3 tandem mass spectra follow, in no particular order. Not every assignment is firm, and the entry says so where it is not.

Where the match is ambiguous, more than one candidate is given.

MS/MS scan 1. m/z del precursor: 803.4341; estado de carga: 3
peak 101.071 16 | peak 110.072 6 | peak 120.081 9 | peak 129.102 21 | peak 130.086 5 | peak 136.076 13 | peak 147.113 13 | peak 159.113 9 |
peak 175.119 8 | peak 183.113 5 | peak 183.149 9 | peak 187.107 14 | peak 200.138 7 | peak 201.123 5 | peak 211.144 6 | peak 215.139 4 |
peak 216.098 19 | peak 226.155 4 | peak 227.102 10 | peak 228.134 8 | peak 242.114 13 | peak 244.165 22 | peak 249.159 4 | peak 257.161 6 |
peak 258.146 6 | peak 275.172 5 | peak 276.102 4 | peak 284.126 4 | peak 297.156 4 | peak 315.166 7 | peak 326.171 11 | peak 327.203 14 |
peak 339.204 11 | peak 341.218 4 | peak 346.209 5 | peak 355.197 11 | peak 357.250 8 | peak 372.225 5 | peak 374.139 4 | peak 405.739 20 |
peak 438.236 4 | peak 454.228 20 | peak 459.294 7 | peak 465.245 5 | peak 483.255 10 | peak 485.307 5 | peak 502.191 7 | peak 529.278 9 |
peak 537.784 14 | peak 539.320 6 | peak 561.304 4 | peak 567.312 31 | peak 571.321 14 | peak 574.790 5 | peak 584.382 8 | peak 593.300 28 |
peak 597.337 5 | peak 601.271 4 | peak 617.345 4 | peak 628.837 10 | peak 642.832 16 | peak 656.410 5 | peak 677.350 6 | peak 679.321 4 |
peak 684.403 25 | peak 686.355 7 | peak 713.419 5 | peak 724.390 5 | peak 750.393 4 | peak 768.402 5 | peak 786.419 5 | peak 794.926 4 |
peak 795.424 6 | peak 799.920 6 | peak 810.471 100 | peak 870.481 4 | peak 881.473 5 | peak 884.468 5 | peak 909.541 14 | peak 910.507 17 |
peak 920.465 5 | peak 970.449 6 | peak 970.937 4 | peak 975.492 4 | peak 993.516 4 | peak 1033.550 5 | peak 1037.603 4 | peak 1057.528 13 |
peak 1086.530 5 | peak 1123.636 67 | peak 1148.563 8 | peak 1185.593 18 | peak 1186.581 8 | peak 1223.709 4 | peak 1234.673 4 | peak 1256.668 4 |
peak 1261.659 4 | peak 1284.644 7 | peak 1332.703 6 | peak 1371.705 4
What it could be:
#1 VSDIRLPEM(ox)QVSQVPEVQLPK [0.99]
Elemental formula: C105H178N28O34S; Calculated monoisotopic mass: 2407.2781 Da; Precursor error: +1.0 ppm; Bond coverage: 16 of 20; Source protein: Periaxin (Prx, O55103); Precursor neutral mass: 2407.280 Da; Residues the ladder does not order: V1-S2, D3-R5, P7-E8
Matched peaks: y1 +K (147.113) | y2 +P (244.165) | y3 +L (357.250) | y4 +Q (485.307) | y5 +V (584.382) | y6 +E (713.419) | y7 +P (810.471) | y7++ (405.739) | y8 +V (909.541) | y9 +Q (1037.603) | y11 +VS (1223.709) | b2 +VS (187.107) | b5 +DIR (571.321) | b6 +L (684.403) | b8 +PE (910.507) | b9 +M(ox) (1057.528) | b9++ (529.278) | b10 +Q (1185.593) | b10++ (593.300) | b11 +V (1284.644) | b11++ (642.832) | b12 +S (1371.705) | b12++ (686.355) | b13++ +Q (750.393) | b14++ +V (799.920) | y1-H2O (129.102) | y1-NH3 (130.086) | y2-H2O (226.155) | b3-H2O (284.126) | b12-H2O++ (677.350) | a2 (159.113) | a6 (656.410) | a11 (1256.668) | int(LP-CO) (183.149) | int(QV-CO) (200.138) | int(LP) (211.144) | int(SQ) (216.098) | int(PE) (227.102) | int(QV) (228.134) | int(M(ox)Q) (276.102) | int(QVS-H2O) (297.156) | int(QVS) (315.166) | int(VPE) (326.171) | int(QLP) (339.204) | int(VQL) (341.218) | int(PEM(ox)) (374.139) | int(QVPE) (454.228) | int(PEVQL) (567.312) | immonium Q (101.071)

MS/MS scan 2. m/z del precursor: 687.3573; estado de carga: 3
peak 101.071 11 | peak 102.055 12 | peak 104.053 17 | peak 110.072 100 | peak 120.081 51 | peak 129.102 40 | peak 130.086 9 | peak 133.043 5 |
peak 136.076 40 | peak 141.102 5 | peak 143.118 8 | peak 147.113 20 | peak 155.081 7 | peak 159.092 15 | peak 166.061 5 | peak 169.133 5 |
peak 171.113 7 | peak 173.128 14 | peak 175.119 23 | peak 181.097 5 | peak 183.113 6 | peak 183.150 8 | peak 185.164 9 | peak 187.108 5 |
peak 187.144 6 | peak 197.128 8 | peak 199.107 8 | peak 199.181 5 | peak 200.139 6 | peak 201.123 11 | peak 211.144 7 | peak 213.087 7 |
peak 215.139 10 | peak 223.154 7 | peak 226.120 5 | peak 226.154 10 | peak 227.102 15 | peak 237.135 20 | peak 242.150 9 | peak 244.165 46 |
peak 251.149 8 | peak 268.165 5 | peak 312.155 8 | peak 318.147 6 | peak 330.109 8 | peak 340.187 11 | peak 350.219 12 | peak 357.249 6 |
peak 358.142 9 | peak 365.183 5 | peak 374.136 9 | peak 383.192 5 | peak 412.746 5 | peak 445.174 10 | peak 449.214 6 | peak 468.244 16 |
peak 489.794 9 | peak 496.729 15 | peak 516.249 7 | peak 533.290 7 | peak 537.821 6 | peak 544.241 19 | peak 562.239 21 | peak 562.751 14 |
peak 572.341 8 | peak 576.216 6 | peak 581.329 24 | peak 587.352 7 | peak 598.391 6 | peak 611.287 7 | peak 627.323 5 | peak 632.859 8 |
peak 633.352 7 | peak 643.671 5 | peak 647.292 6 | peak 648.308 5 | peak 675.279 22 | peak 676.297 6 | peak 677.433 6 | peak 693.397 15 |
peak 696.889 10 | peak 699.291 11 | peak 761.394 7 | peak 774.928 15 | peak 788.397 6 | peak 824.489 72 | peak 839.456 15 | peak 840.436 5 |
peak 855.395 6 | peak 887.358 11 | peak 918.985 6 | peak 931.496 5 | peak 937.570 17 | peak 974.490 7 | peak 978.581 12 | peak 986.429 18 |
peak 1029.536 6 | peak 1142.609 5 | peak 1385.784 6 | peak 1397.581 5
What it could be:
#1 MPEM(ox)AVPDVHLPELQLPK [0.55]
#2 M(ox)PEMAVPDVHLPELQLPK [0.45]
The peaks do not settle the modification site.
Source protein: Periaxin (Prx, O55103); Precursor neutral mass: 2059.050 Da
Matched peaks (best match): y1 +K (147.113) | y2 +P (244.165) | y3 +L (357.249) | y5 +LQ (598.391) | y7 +PE (824.489) | y7++ (412.746) | y8 +L (937.570) | y9++ +H (537.821) | y10++ +V (587.352) | y12 +PD (1385.784) | y12++ (693.397) | y17+++ (643.671) | b3 +MPE (358.142) | b5 +M(ox)A (576.216) | b6 +V (675.279) | b8 +PD (887.358) | b9 +V (986.429) | y1-H2O (129.102) | y1-NH3 (130.086) | y2-H2O (226.154) | b6-CH4SO (611.287) | a6 (647.292) | int(AVP) (268.165) | int(VPD) (312.155) | int(M(ox)AV) (318.147) | int(LPE) (340.187) | int(VHL) (350.219) | int(PEM(ox)) (374.136) | int(AVPD) (383.192) | int(PEM(ox)A) (445.174) | int(PDVH) (449.214) | int(PELQ) (468.244) | int(PEM(ox)AV) (544.241) | int(PELQL) (581.329) | immonium Q (101.071) | immonium E (102.055) | immonium M (104.053) | immonium H (110.072)

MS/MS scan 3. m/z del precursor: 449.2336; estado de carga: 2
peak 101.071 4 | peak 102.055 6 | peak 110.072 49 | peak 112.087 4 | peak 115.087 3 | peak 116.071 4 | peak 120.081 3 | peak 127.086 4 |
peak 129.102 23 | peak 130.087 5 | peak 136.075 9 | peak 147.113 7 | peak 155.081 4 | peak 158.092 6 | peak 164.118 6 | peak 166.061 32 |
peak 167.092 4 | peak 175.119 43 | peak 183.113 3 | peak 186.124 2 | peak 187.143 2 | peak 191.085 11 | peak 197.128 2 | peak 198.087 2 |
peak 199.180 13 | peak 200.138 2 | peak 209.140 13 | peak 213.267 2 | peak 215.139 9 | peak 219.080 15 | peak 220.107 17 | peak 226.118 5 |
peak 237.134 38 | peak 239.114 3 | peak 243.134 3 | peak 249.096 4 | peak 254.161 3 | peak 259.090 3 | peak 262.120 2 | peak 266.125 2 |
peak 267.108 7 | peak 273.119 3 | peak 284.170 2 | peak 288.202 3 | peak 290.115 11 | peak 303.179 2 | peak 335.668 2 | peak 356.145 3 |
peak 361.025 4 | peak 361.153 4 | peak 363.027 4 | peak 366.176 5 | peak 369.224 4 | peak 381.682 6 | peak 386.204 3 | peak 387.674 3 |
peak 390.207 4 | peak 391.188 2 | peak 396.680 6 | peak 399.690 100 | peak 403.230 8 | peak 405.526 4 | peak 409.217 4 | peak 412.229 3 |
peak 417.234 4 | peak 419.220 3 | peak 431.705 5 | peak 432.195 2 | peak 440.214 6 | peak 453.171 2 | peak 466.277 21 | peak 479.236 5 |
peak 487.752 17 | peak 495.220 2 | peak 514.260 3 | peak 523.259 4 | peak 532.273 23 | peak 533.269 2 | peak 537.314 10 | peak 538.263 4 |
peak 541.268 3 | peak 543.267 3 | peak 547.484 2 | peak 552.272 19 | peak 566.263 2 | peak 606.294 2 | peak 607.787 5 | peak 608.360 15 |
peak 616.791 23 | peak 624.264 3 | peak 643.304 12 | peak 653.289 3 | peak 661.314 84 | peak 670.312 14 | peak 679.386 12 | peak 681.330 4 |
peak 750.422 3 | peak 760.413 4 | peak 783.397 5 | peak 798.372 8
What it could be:
#1 M(ox)AAAAPPPR [0.99]
Elemental formula: C38H64N12O11S; Calculated monoisotopic mass: 896.4538 Da; Precursor error: -1.3 ppm; Bond coverage: 7 of 8; Source protein: Periaxin (Prx, O55103); Precursor neutral mass: 896.453 Da; Residues the ladder does not order: none
Matched peaks: y1 +R (175.119) | y3 +PP (369.224) | y4 +P (466.277) | y5 +A (537.314) | y7 +AA (679.386) | y8 +A (750.422) | b2 +M(ox)A (219.080) | b3 +A (290.115) | b4 +A (361.153) | b5 +A (432.195) | y1-NH3 (158.092) | y2-H2O (254.161) | b2-CH4SO (155.081) | b3-CH4SO (226.118) | a2 (191.085) | a3 (262.120) | p-CH4SO++ (417.234) | immonium R-NH3 (112.087)

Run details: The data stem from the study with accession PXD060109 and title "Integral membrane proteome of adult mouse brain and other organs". The sample comes from Mus musculus. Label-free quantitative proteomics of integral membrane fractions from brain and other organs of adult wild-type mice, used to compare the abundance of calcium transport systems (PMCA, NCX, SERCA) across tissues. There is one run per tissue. Experimental condition: genotype: wild type; material: lung; extract: integral membrane fraction (carbonate-extracted); time: adult. The peptides result from digestion with trypsin.